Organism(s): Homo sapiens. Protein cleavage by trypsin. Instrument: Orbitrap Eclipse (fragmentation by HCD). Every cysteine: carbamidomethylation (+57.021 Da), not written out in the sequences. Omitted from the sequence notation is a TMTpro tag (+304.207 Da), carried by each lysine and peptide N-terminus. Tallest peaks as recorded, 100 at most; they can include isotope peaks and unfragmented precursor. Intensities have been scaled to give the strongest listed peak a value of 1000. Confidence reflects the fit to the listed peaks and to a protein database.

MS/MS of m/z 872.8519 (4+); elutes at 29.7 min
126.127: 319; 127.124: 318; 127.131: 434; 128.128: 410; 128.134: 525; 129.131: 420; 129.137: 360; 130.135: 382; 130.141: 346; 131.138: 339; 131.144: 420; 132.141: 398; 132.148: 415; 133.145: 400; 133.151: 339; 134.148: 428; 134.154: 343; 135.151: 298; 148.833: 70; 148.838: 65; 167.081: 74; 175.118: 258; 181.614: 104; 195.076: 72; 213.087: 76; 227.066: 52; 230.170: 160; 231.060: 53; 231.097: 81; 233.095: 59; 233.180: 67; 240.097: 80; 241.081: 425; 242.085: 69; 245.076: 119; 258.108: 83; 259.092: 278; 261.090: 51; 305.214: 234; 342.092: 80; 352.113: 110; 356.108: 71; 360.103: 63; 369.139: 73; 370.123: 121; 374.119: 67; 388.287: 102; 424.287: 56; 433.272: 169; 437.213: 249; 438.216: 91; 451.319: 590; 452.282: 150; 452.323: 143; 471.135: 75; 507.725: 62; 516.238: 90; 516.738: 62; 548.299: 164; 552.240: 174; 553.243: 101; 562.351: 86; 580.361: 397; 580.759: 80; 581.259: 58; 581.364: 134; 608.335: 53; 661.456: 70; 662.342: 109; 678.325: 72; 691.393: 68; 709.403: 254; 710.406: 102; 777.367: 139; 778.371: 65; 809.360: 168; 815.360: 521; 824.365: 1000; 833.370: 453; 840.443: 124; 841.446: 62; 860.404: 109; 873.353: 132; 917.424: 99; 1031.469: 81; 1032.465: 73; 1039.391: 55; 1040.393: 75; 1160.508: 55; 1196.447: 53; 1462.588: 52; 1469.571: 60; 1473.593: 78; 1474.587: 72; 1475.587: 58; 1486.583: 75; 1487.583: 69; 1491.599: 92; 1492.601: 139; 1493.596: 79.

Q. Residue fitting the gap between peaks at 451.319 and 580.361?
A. The step is 129.042; glutamate (E) has residue mass 129.043 and matches it.

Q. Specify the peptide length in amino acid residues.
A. 23 residues long.

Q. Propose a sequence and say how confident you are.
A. QDNDT(ph)GNEEQEEEEDDEEEMEEK
Chance of being right: 99%

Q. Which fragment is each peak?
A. y_1 (451.32), tag reporter (128.13), tag reporter (127.13), tag reporter (134.15), tag reporter (131.14), tag reporter (129.13), tag reporter (132.15), tag reporter (128.13), tag reporter (133.15), tag reporter (132.14), y_2 (580.36), tag reporter (130.14), tag reporter (129.14), tag reporter (130.14), tag reporter (134.15), tag reporter (133.15), tag reporter (131.14), tag reporter (126.13), tag reporter (127.12), tag reporter (135.15), y_3 (709.40), cleaved tag (305.21), b_1 (433.27), b_2 (548.30), y_1 13C (452.32), b_4 (777.37), y_2 13C (581.36), y_4 (840.44), b_3 (662.34), b_5-98 (860.40), y_3 13C (710.41), b_6-98 (917.42), y_2-18 (562.35), b_7-98 (1031.47), internal-EDD-18 (342.09), b_7-98 13C (1032.47), internal-EED-18 (356.11), y_3-18 (691.39), internal-EED (374.12), b_4 13C (778.37), internal-EDD (360.10), y_4 13C (841.45), b_8-98 (1160.51)

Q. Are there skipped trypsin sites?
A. Zero missed sites.